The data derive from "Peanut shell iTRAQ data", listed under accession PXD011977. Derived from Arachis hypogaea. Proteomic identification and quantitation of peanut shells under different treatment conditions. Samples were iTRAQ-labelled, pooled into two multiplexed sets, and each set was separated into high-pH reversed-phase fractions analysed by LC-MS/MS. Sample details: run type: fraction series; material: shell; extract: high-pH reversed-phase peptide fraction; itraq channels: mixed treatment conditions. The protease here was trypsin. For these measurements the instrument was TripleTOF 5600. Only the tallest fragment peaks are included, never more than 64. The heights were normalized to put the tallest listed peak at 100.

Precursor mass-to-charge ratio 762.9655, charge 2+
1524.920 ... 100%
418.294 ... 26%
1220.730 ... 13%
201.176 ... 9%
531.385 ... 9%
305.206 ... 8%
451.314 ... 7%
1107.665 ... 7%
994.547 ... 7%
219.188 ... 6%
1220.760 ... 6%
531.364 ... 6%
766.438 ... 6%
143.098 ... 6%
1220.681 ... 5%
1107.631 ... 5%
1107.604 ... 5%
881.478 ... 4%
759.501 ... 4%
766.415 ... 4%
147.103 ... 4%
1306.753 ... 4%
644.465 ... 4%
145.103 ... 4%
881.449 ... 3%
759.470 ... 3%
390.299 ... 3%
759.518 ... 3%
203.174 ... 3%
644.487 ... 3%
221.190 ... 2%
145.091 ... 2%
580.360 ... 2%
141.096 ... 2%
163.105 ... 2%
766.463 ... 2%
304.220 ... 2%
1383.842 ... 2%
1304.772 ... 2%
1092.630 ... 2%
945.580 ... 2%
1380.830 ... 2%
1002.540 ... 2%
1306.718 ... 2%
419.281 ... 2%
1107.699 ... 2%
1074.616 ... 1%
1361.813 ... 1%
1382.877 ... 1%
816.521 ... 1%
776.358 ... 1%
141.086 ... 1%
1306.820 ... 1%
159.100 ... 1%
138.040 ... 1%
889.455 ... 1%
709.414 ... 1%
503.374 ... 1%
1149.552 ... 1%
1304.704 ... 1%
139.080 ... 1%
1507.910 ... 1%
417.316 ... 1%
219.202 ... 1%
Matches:
#1 (itraq8)-ILIDGEEK(itraq8), very strong
Modified residues: an iTRAQ 8-plex tag on the N-terminus and an iTRAQ 8-plex tag on K8
Elemental formula: C54[13C]14H117N15[15N]2O21
Bonds covered: 7 of 7
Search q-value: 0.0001
Matched peaks: precursor at 1524.92, b1 at 418.29, b2 at 531.39, y1 at 451.31, y6 at 994.55, y7 at 1107.63, b4 at 759.50, y4 at 766.42, b3 at 644.47, y5 at 881.45, a1 at 390.30, y2 at 580.36, b6 at 945.58, b7 at 1074.62, b5 at 816.52, y3 at 709.41